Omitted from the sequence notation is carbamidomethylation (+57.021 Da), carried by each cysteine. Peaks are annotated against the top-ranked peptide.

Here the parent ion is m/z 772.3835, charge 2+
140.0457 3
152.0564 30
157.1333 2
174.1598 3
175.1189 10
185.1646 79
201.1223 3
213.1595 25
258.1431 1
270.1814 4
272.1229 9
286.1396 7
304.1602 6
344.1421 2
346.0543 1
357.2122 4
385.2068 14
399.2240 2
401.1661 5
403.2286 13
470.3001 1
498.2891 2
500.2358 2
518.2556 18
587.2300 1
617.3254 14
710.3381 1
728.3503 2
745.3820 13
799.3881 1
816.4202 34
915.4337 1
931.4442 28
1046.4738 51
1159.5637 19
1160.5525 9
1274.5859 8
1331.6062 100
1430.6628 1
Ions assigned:
mz,ion
175.12,y_1 +R
304.16,y_2 +E
403.23,y_3 +V
518.26,y_4 +D
617.33,y_5 +V
745.38,y_6 +Q
816.42,y_7 +A
931.44,y_8 +D
1046.47,y_9 +D
1159.56,y_10 +L
1274.59,y_11 +D
1331.61,y_12 +G
1430.66,y_13 +V
213.16,b_2 +LV
270.18,b_3 +G
385.21,b_4 +D
498.29,b_5 +L
728.35,b_7 +DD
799.39,b_8 +A
710.34,b_7-H2O
185.16,a_2
357.21,a_4
470.30,a_5
272.12,int VGD
286.14,int GDL
344.14,int DLD
401.17,int GDLD
Sequence: LVGDLDDAQVDVER
Estimated confidence: 0.99
Calculated monoisotopic mass: 1542.7526 Da | Mass error: -0.1 ppm | Share of listed intensity explained: 89% | Bonds covered: 13 of 13 | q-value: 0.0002 | Protein's organism: Caenorhabditis elegans | Precursor neutral mass: 1542.752 Da | Order not shown by the fragments: none

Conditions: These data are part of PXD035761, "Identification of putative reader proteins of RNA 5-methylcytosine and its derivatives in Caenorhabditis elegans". The sample was taken from Caenorhabditis elegans. Whole-worm lysate pulldown with biotinylated modified RNA baits; TCEP reduction, iodoacetamide alkylation, Lys-C/trypsin digestion, C18 desalting; nano RP-LC (50 cm EASY-Spray C18, 4 h gradient) on Q Exactive, DDA top-15 HCD; MaxQuant, iBAQ. Recorded for this sample: material: whole worm lysate, RNA bait pulldown; time: gravid adult; medium: NGM plates with E. coli HB101. Cleavage enzyme: trypsin. Analysis was carried out on Q Exactive. Multiply charged fragments may be listed at their singly charged m/z, since the data were charge-deconvoluted.